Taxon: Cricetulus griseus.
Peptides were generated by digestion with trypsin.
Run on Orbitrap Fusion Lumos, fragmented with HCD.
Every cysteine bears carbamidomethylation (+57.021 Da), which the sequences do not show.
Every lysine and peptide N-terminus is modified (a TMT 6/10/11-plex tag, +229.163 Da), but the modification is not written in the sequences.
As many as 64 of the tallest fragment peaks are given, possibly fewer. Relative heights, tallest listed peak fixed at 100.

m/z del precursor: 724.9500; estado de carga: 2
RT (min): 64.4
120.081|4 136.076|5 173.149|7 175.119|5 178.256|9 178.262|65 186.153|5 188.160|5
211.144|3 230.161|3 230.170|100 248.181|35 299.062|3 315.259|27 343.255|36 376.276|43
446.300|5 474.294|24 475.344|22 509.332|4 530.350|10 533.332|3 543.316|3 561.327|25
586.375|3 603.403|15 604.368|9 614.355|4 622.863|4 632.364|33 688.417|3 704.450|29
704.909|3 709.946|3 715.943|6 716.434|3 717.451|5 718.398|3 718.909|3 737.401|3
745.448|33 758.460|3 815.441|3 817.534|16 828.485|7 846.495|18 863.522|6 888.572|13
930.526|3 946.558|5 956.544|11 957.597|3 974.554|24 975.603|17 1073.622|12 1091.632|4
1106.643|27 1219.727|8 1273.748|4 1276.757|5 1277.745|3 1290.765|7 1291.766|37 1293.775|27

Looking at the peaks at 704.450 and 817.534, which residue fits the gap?
The residue matching the gap of 113.084 is leucine or isoleucine (L/I), residue mass 113.084.

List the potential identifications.
LMSALTQVK
Certainty: 99%

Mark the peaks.
230.170 -> tag ion, 376.276 -> y1, 343.255 -> b1, 632.364 -> b4, 745.448 -> b5, 704.450 -> y4, 315.259 -> a1, 1106.643 -> y8, 561.327 -> b3, 474.294 -> b2, 974.554 -> b7, 475.344 -> y2, 846.495 -> b6, 975.603 -> y7, 817.534 -> y5, 603.403 -> y3, 888.572 -> y6, 1073.622 -> b8, 956.544 -> b7-H2O, 604.368 -> a4, 828.485 -> b6-H2O, 715.943 -> precursor-H2O 2+, 717.451 -> a5, 446.300 -> a2, 946.558 -> a7, 614.355 -> b4-H2O, 533.332 -> a3, 957.597 -> y7-H2O, 716.434 -> precursor-NH3 2+, 543.316 -> b3-H2O, 586.375 -> y3-NH3

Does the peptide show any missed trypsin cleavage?
No missed cleavages.

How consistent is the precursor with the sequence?
The expected m/z is 724.9492, making the error +1.1 ppm.

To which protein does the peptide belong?
Ras GTPase-activating protein nGAP-like protein (H671_5g15045, A0A061HYI1), residues 1456 to 1464; it is shared, with other genes numbering 2.

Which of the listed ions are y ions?
y1, y2, y3, y4, y5, y6, y7 and y8.